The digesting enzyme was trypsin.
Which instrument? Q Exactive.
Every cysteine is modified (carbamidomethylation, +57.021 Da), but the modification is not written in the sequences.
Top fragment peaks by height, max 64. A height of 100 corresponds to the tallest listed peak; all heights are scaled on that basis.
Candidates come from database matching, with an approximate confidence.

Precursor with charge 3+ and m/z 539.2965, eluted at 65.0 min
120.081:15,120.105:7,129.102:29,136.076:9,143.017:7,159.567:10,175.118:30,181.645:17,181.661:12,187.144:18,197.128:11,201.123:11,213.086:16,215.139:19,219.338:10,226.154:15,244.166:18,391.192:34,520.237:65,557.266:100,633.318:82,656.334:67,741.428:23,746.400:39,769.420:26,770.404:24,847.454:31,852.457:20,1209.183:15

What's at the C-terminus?
The residue is arginine (R).

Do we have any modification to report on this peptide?
No, nothing to report.

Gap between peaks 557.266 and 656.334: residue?
The gap equals 99.068 and corresponds to valine (V), which has a residue mass of 99.068.

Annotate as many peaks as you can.
  175.118 y1
  391.192 y3
  520.237 y4
  633.318 y5
  746.400 y6
  847.454 y7
  557.266 b5
  656.334 b6
  769.420 b7
  120.081 b2-NH3++
  852.457 b8-H2O
  741.428 a7
  187.144 int(LT-CO)
  197.128 int(LT-H2O)
  215.139 int(LT)

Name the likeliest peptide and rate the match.
VREGDVLTLLESER (confidence 99%)

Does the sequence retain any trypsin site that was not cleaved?
Cleavage was missed after R2, for a total of 1.

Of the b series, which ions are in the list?
b5, b6 and b7.